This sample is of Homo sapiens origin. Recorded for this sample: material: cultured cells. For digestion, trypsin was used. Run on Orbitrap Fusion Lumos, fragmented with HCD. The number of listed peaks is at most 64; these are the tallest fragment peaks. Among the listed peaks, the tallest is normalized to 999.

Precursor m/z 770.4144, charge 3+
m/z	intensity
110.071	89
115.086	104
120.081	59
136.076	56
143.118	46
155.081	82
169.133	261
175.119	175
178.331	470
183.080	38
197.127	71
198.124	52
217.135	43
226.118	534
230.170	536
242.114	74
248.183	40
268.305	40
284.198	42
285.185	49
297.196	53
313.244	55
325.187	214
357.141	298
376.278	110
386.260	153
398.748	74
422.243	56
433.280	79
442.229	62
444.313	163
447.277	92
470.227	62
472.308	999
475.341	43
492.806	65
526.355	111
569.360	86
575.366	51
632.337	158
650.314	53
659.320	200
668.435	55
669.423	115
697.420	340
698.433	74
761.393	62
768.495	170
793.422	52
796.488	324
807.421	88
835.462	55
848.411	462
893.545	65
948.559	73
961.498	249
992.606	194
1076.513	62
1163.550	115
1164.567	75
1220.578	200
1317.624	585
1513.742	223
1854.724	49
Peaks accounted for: 175.119 y1 +R | 632.337 y5 | 848.411 y7 +SE | 961.498 y8 +I | 1076.513 y9 +D | 1163.550 y10 +S | 1220.578 y11 +G | 1317.624 y12 +P | 659.320 y12++ | 1513.742 y14 +PV | 472.308 b2 +NK[TMT6plex] | 569.360 b3 +P | 285.185 b3++ | 697.420 b4 +Q | 796.488 b5 +V | 398.748 b5++ | 893.545 b6 +P | 447.277 b6++ | 992.606 b7 +V | 650.314 y12-H2O++ | 444.313 a2 | 669.423 a4 | 768.495 a5 | 155.081 PG internal | 169.133 VP-CO internal | 197.127 VP internal | 198.124 PQ-CO internal | 226.118 PQ internal | 242.114 PGS internal | 325.187 PQV internal | 357.141 PGSD internal | 422.243 PQVP internal | 470.227 PGSDI internal | 230.170 whole tag
Interpretation: NK[TMT6plex]PQVPVPGSDISETQVER - 99%
Molecular formula: C96[13C]4H166N27[15N]O34
Explained intensity: 76%
Bonds covered: 13 of 18
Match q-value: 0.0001
Organism: Homo sapiens
Precursor neutral mass: 2308.221 Da